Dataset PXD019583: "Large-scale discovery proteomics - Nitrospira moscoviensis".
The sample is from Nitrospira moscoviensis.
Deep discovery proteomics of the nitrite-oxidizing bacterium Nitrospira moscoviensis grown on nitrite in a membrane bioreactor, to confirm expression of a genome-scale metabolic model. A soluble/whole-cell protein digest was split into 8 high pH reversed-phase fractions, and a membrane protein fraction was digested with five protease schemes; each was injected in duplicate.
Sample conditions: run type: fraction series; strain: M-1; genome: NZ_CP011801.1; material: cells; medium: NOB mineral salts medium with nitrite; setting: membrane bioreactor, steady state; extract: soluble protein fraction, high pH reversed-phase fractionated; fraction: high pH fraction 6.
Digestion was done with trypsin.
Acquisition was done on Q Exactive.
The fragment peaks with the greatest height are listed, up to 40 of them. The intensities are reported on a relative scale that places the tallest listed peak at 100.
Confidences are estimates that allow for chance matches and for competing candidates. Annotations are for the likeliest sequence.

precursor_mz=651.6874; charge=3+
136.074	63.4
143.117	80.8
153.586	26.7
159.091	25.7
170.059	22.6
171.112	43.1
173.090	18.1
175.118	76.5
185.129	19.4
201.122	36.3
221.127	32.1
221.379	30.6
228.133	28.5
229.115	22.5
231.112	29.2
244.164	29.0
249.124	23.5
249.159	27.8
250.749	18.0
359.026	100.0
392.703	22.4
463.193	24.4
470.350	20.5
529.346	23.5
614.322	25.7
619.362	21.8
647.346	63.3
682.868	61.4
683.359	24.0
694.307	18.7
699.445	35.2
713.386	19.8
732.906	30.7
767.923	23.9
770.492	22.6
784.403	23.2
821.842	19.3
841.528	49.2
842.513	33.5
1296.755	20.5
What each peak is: 143.117: a2 | 175.118: y1 | 647.346: y13²⁺ | 682.868: y14²⁺ | 841.528: y9 | 171.112: b2 | 699.445: y7 | 767.923: y16²⁺ | 529.346: y5 | 770.492: y8
Leading candidate: GLFTAVAEADHAAAVLAAVR
Probability: 90%
Alternative assignments: none found
PTMs: none
Monoisotopic mass: 1952.0480 Da
Bonds covered: 9 of 19
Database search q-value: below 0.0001
Protein: Transcriptional regulator, LuxR family (NITMOv2_0507, A0A0K2G7L7)
Residues: 28-47
Taxon: Nitrospira moscoviensis
Measured neutral mass: 1952.040 Da
Residues the ladder does not order: G1-L2, F3-T4, A5-V6, E8-H11, A14-V15, L16-V19